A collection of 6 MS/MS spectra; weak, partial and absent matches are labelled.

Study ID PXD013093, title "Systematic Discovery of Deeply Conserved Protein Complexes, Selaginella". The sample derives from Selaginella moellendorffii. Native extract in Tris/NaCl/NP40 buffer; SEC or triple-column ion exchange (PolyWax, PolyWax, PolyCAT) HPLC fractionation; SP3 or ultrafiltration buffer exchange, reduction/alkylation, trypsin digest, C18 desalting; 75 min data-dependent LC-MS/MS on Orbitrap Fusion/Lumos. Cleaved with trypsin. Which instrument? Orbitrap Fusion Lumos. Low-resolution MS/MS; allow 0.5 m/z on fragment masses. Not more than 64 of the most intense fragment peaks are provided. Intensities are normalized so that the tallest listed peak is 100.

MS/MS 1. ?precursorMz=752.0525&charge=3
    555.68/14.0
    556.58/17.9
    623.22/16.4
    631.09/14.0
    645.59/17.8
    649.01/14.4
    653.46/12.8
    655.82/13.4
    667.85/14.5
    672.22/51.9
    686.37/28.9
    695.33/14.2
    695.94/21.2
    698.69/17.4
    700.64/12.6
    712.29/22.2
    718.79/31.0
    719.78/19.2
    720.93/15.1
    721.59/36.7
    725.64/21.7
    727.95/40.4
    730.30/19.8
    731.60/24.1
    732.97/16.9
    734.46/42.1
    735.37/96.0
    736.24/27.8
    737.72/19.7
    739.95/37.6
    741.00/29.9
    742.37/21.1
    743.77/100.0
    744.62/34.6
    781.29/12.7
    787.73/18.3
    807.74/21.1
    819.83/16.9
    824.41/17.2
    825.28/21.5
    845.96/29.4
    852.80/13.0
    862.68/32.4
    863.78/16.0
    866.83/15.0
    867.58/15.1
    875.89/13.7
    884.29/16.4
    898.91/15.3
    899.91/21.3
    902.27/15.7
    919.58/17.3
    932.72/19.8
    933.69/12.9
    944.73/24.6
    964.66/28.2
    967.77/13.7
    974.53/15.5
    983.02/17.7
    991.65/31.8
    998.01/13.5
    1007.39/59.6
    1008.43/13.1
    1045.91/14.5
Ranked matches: unidentified

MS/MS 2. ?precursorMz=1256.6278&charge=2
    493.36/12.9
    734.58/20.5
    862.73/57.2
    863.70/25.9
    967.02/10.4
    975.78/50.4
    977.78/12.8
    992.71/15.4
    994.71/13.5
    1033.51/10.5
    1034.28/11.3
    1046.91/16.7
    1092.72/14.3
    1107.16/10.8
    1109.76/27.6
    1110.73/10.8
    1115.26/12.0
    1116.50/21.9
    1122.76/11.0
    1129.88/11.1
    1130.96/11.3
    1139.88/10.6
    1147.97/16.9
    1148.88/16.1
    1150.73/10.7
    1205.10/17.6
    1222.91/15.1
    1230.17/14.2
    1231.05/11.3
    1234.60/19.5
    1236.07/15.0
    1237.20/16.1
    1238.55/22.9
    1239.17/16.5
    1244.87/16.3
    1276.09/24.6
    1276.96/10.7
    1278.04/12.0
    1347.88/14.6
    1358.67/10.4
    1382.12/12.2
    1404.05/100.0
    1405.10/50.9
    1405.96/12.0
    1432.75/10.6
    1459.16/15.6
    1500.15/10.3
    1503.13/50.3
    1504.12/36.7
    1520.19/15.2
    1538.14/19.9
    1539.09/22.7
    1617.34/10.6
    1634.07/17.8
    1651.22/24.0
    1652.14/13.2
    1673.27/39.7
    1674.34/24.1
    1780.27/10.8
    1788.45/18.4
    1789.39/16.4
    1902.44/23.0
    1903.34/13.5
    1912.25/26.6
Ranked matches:
* EGNFYGGN(+0.98)GIVGAQTALGAGLAFAQK (90%)
Precursor error: +0.7 ppm
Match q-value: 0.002
Peak assignments: 493.36 [y4] | 734.58 [y7] | 862.73 [y9] | 975.78 [y10] | 1046.91 [y11] | 1147.97 [y12] | 1276.09 [y13] | 1404.05 [y15] | 1503.13 [y16] | 1673.27 [y18] | 1788.45 [y19] | 1902.44 [y21] | 1033.51 [y22++] | 1109.76 [b11] | 1538.14 [b16] | 1651.22 [b17] | 1129.88 [y12-H2O] | 1130.96 [y12-NH3] | 992.71 [b10-H2O] | 1092.72 [b11-NH3] | 1347.88 [b14-H2O] | 1634.07 [b17-NH3] | 863.70 [y9 iso1] | 1110.73 [b11 iso1] | 1276.96 [y13 iso1] | 1405.10 [y15 iso1] | 1504.12 [y16 iso1] | 1539.09 [b16 iso1] | 1652.14 [b17 iso1] | 1674.34 [y18 iso1] | 1789.39 [y19 iso1] | 1903.34 [y21 iso1]

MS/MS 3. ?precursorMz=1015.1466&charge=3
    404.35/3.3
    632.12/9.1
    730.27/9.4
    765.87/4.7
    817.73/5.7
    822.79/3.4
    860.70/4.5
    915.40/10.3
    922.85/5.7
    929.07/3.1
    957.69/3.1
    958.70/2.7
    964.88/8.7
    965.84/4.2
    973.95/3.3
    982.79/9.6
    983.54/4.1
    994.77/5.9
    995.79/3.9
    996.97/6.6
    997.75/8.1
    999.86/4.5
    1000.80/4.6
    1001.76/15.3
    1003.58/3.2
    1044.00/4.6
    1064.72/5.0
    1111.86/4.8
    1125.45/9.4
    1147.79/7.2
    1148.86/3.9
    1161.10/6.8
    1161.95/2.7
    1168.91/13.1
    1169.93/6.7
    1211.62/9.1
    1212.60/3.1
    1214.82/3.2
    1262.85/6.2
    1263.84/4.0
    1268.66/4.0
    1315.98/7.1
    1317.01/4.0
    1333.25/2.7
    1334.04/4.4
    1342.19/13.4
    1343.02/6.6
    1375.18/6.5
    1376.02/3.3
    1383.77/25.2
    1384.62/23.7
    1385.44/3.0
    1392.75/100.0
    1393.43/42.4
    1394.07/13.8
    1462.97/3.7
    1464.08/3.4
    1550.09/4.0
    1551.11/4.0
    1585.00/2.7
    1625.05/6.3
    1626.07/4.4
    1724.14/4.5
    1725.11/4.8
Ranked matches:
* GPLEN(+0.98)LSDHLADPVANNAWAYATNFTPGS (65%)
* GPLENLSDHLADPVAN(+0.98)NAWAYATNFTPGS (5%)
* something unlisted (30%)
These differ only in where the modification sits.
Peak assignments (first sequence): 632.12 [b12++] | 730.27 [b14++] | 765.87 [b15++] | 915.40 [b18++] | 1044.00 [b20++] | 1125.45 [b21++] | 1161.10 [b22++] | 1211.62 [b23++] | 1342.19 [b25++] | 1392.75 [b26++] | 1383.77 [b26-H2O++]

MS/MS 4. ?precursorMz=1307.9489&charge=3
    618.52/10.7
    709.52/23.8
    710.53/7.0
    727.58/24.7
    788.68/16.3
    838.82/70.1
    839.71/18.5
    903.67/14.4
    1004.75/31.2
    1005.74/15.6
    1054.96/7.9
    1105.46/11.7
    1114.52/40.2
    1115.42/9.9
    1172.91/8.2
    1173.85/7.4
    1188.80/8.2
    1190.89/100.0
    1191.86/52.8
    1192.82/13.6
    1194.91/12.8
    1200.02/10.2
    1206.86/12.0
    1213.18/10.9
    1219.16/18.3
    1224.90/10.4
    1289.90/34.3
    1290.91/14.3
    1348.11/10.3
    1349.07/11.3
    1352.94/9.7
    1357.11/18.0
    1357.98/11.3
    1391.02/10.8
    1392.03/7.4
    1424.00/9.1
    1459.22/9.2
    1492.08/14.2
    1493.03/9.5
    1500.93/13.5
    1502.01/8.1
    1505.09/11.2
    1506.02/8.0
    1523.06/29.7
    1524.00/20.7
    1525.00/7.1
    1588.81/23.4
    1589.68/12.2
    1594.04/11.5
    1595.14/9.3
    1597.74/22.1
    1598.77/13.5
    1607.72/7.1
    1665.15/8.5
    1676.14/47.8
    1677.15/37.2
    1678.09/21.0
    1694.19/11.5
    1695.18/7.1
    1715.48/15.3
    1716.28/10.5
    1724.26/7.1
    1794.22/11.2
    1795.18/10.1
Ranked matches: unassigned

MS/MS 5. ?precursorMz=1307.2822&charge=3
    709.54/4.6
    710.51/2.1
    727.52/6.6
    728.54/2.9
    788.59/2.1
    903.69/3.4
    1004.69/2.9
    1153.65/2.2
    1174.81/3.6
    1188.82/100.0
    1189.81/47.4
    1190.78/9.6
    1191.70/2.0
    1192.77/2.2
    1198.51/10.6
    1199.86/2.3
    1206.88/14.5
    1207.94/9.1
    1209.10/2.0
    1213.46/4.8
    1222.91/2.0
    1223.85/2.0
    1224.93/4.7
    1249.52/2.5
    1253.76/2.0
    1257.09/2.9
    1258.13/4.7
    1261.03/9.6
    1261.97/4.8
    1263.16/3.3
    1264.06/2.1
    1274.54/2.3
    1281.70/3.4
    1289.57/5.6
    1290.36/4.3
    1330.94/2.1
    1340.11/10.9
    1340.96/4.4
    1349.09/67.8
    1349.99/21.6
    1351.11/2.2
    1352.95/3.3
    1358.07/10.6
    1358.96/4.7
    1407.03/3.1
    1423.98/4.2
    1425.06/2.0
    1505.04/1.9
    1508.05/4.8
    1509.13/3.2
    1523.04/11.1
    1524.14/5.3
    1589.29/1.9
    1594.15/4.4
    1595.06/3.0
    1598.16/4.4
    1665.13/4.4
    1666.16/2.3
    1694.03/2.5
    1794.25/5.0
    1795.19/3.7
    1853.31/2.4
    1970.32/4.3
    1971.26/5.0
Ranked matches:
* M(+15.99)TPQPGVPAEEAGAAVAAESSTGTWTTVW(+15.99)TDGLTNLDR (25%)
* M(+15.99)TPQPGVPAEEAGAAVAAESSTGTW(+15.99)TTVWTDGLTNLDR (5%)
* something unlisted (70%)
These differ only in where the modification sits.
Peak assignments (first sequence): 788.59 [y7] | 903.69 [y8] | 1004.69 [y9] | 1206.88 [y10] | 1407.03 [y12] | 1508.05 [y13] | 1694.03 [y14] | 1199.86 [y22++] | 1349.09 [y26++] | 727.52 [b7] | 1153.65 [b11] | 1224.93 [b12] | 1281.70 [b13] | 1352.95 [b14] | 1423.98 [b15] | 1523.04 [b16] | 1594.15 [b17] | 1665.13 [b18] | 1794.25 [b19] | 1358.07 [b28++] | 1188.82 [y10-H2O] | 1340.11 [y26-H2O++] | 709.54 [b7-H2O] | 1198.51 [b25-H2O++] | 728.54 [b7 iso1] | 1189.81 [y10-H2O iso1] | 1207.94 [y10 iso1] | 1425.06 [b15 iso1] | 1509.13 [y13 iso1] | 1524.14 [b16 iso1] | 1595.06 [b17 iso1] | 1666.16 [b18 iso1]

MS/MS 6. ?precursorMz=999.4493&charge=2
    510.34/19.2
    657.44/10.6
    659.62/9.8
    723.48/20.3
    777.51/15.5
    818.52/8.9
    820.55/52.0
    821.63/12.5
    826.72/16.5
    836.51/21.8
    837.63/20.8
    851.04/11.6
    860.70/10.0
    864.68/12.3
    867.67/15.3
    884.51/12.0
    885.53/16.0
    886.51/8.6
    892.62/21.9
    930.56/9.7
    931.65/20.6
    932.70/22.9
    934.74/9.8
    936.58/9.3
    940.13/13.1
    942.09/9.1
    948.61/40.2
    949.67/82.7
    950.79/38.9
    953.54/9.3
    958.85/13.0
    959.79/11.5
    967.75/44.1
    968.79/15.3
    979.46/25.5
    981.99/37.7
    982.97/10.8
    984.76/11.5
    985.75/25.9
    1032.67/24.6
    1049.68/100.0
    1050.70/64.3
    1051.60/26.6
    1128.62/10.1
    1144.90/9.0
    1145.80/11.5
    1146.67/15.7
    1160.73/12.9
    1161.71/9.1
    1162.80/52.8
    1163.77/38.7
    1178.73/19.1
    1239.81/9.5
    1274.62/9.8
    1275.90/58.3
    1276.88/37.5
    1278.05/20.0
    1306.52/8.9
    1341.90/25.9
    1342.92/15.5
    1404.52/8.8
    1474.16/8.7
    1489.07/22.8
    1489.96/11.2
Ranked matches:
* DVMDM(+31.99)VLLTQYFDTM(+15.99)K (75%)
* DVM(+31.99)DMVLLTQYFDTM(+15.99)K (15%)
These differ only in where the modification sits.
Peak assignments (first sequence): 510.34 [y4] | 657.44 [y5] | 820.55 [y6] | 948.61 [y7] | 1049.68 [y8] | 1162.80 [y9] | 1275.90 [y10] | 892.62 [y14++] | 723.48 [b6] | 836.51 [b7] | 949.67 [b8] | 1178.73 [b10] | 1341.90 [b11] | 930.56 [y7-H2O] | 818.52 [b7-H2O] | 931.65 [b8-H2O] | 1160.73 [b10-H2O] | 1032.67 [b9-H2O or y8-NH3] | 821.63 [y6 iso1] | 950.79 [b8 iso1] | 1163.77 [y9 iso1] | 1276.88 [y10 iso1] | 1342.92 [b11 iso1]